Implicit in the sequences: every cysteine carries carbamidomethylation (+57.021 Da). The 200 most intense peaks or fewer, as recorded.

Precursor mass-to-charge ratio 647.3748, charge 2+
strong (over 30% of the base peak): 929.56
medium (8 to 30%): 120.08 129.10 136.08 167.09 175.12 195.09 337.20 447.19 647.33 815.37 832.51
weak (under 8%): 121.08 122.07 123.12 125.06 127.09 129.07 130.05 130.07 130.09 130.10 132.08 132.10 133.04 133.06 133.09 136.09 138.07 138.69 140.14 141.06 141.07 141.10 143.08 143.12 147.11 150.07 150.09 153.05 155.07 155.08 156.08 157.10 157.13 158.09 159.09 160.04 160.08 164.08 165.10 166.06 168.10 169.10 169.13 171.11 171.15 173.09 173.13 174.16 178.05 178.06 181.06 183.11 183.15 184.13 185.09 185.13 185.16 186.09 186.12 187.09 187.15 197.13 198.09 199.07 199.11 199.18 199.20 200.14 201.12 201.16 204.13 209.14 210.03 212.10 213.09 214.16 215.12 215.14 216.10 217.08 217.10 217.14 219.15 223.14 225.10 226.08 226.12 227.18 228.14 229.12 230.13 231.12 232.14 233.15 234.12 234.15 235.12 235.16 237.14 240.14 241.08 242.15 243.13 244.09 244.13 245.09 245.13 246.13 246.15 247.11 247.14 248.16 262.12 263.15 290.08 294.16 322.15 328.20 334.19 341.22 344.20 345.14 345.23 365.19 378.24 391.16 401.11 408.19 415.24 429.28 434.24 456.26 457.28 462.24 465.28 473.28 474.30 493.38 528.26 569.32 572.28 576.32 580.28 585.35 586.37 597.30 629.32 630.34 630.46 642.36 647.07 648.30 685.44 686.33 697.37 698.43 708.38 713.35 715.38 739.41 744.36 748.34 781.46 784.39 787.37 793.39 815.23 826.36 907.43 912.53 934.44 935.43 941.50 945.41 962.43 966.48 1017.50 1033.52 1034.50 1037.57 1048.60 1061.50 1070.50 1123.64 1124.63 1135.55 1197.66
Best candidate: AVGHPFVIQLGR
P(correct): 99%
Other possibilities: none
Modified residues: none
Molecular formula: C60H96N18O14
Theoretical neutral mass: 1292.7353 Da
Mass error: -0.2 ppm
Share of listed intensity explained: 38%
Backbone bonds with an ion: 10 of 11
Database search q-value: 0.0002
Protein: Exportin-1 (XPO1, O14980)
Position in protein: 701-712
Organism: Homo sapiens
Observed mass: 1292.735 Da
Order taken from the database: A1-V2
Peaks accounted for: 120.08 is imm. F, 121.08 is imm. F+i, 143.12 is a2, 158.09 is y1-NH3, 171.11 is b2, 175.12 is y1, 200.14 is a3, 215.12 is y2-NH3, 228.14 is b3, 232.14 is y2, 294.16 is VGH internal, 328.20 is y3-NH3, 337.20 is a4, 341.22 is VIQ internal, 344.20 is PFV internal, 345.23 is y3, 365.19 is b4, 456.26 is y4-NH3, 465.28 is y8^2, 473.28 is y4, 585.35 is PFVIQ internal, 586.37 is y5, 685.44 is y6, 698.43 is PFVIQL internal, 708.38 is b7, 832.51 is y7, 912.53 is y8-NH3, 929.56 is y8, 1123.64 is y10

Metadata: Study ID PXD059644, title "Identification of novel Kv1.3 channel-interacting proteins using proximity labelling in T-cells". In terms of species, the sample is from Homo sapiens. Sample conditions: strain: Jurkat clone E6-1; material: cells; medium: RPMI-1640 with 10% FBS. The sample was digested using trypsin. Spectrometer: Q Exactive. Where isotope peaks gave a fragment's charge, it was converted to its singly charged m/z.